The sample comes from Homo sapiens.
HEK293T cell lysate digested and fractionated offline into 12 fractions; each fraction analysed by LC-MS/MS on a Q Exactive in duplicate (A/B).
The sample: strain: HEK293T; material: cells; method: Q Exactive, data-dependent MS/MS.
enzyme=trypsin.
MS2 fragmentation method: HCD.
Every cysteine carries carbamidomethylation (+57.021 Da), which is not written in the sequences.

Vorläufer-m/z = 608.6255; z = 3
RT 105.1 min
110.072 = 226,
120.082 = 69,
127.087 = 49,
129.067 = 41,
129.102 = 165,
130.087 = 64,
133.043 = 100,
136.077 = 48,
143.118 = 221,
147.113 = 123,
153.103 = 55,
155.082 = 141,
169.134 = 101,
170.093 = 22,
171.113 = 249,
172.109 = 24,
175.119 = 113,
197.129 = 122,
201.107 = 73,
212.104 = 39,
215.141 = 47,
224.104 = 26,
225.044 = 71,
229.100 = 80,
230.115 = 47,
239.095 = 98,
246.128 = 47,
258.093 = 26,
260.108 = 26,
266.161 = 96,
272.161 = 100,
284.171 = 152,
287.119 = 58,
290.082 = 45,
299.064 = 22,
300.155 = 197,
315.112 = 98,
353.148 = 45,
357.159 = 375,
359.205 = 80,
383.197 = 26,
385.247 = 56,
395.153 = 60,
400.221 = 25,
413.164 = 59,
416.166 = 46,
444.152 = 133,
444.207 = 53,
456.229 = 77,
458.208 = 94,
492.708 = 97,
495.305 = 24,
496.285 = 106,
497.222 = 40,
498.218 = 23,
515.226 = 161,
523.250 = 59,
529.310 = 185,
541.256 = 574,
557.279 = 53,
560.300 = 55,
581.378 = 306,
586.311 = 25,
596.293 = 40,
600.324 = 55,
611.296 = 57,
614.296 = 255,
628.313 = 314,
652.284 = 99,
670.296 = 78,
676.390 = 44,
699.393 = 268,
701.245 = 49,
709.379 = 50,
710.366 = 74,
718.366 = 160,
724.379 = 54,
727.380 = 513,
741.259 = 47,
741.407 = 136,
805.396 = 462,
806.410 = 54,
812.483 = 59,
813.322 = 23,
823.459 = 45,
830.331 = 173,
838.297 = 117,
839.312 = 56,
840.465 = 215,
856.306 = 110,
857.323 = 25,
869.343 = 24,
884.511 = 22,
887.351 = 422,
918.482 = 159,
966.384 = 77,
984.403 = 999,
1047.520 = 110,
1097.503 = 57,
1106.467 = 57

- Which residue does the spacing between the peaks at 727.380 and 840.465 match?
  The difference is 113.085, which corresponds to leucine or isoleucine (L/I), residue mass 113.084.

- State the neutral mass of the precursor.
  In daltons, 1822.855, from (m/z − 1.00728) × 3.

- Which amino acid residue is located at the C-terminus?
  Lysine, K.

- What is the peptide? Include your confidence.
  VPMQTGILPGCEPCHK
Match confidence: 98%

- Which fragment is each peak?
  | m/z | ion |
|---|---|
| 984.403 | y_8+ |
| 541.256 | y_4+ |
| 727.380 | b_7+ |
| 887.351 | y_7+ |
| 357.159 | internal PMQ |
| 628.313 | internal PMQTGI |
| 614.296 | b_6+ |
| 171.113 | internal GI |
| 110.072 | imm H |
| 143.118 | internal GI-CO |
| 840.465 | b_8+ |
| 830.331 | y_6+ |
| 129.102 | y_1-H2O+ |
| 515.226 | internal PMQTG |
| 284.171 | y_2+ |
| 155.082 | internal PG |
| 444.152 | internal PGCE |
| 147.113 | y_1+ |
| 197.129 | b_2+ |
| 169.134 | a_2+ |
| 133.043 | imm C(cam) |
| 272.161 | internal TGI |
| 652.284 | y_5-H2O+ |
| 315.112 | internal PGC |
| 492.708 | y_8++ |
| 266.161 | y_2-H2O+ |
| 458.208 | internal PMQT |
| 229.100 | internal PM |
| 670.296 | y_5+ |
| 456.229 | b_4+ |
| 966.384 | y_8-H2O+ |
| 710.366 | b_7-NH3+ |
| 201.107 | internal PM-CO |
| 130.087 | y_1-NH3+ |
| 395.153 | internal PCH |
| 1097.503 | y_9+ |
| 385.247 | internal TGIL |
| 444.207 | y_3+ |
| 557.279 | b_5+ |
| 709.379 | b_7-H2O+ |
| 127.087 | internal PG-CO |
| 230.115 | internal QT |
| 290.082 | internal CE |
| 596.293 | b_6-H2O+ |
| 212.104 | internal QT-H2O |
| 260.108 | internal MQ |
| 258.093 | internal PC |
| 400.221 | internal QTGI |
| 869.343 | y_7-H2O+ |